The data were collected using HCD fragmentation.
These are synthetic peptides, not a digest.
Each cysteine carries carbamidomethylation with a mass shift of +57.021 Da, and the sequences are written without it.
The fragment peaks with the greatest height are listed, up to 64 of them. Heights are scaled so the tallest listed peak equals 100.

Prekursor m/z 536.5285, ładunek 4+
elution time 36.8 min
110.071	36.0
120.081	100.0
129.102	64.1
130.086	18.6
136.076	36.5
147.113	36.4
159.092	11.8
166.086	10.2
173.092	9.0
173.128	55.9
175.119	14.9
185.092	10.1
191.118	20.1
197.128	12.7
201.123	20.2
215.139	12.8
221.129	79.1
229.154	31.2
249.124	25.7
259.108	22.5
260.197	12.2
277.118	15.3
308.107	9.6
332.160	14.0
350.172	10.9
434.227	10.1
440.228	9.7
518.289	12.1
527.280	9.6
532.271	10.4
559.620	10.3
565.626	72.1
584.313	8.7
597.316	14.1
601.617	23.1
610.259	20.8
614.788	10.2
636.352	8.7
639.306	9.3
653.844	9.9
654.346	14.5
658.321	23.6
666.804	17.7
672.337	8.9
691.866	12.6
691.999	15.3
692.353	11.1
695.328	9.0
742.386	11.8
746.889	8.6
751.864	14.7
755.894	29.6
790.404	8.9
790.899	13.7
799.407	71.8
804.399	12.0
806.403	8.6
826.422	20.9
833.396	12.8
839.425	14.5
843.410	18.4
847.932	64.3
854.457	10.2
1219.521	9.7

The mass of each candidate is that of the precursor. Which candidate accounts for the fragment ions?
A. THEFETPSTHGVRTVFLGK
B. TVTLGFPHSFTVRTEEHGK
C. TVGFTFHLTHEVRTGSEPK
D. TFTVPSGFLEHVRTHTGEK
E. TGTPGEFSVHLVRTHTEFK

D. Matching b and y ions: 1 for A, 2 for B, 3 for C, 11 for D and 1 for E.

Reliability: 99%
Peak annotations: 120.081 (imm(F)), 221.129 (a2), 565.626 (y15^3+), 799.407 (y14^2+), 847.932 (y15^2+), 129.102 (y1-H2O), 173.128 (int. TV-CO), 147.113 (y1), 110.071 (imm(H)), 755.894 (y13^2+), 249.124 (b2), 201.123 (int. TV), 130.086 (y1-NH3), 654.346 (y11^2+ isotope), 839.425 (y15-NH3^2+), 597.316 (y10^2+), 332.160 (b3-H2O), 790.899 (y14-NH3^2+), 197.128 (int. VP), 350.172 (b3), 532.271 (p-NH3^4+), 185.092 (int. PS), 434.227 (y4), 653.844 (y11^2+), 672.337 (y6), 790.404 (y14-H2O^2+), 746.889 (y13-H2O^2+)